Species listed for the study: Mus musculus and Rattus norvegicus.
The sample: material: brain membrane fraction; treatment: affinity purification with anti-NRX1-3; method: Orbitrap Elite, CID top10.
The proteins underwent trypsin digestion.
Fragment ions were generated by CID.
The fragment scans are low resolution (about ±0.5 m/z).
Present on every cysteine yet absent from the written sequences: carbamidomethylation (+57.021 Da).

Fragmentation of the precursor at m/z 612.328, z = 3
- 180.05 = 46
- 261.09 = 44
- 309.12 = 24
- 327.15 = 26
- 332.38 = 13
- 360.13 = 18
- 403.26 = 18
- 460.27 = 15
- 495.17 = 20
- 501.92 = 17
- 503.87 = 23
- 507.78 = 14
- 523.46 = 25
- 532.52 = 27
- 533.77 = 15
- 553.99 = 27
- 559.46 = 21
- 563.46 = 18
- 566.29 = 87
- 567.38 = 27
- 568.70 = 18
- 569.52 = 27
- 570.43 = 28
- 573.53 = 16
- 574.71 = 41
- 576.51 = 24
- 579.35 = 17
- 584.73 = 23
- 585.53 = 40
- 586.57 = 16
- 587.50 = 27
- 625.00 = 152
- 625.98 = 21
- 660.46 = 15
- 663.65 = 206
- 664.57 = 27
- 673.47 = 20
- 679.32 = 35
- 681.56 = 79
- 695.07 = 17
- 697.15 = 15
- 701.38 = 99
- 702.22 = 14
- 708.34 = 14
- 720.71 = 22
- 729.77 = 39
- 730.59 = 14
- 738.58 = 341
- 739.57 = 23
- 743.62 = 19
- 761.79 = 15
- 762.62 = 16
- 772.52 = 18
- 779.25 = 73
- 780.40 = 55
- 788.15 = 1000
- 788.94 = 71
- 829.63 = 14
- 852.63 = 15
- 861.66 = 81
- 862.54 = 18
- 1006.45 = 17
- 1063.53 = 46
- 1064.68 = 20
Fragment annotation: y5 (566.29) | y6 +L (679.32) | y9²⁺ +PET (503.87) | y10 +G (1063.53) | y10²⁺ (532.52) | y12²⁺ +GK (625.00) | y13²⁺ +L (681.56) | y14²⁺ +N (738.58) | y15²⁺ +V (788.15) | y16²⁺ +M(+15.99) (861.66) | b2 +LM(+15.99) (261.09) | y5 isotope (567.38) | y10 isotope (1064.68)
Candidate: LM(+15.99)VNLGKGPETLYAGQK
Probability: 0.99
Alternative assignments: -
PTMs: oxidation on M2
Chemical formula: C81H135N21O25S
Calculated monoisotopic mass: 1833.9659 Da
Share of listed intensity explained: 57%
Bond coverage: 9 of 16
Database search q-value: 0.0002
Order not shown by the fragments: G6-K7, P9-T11, Y13-K17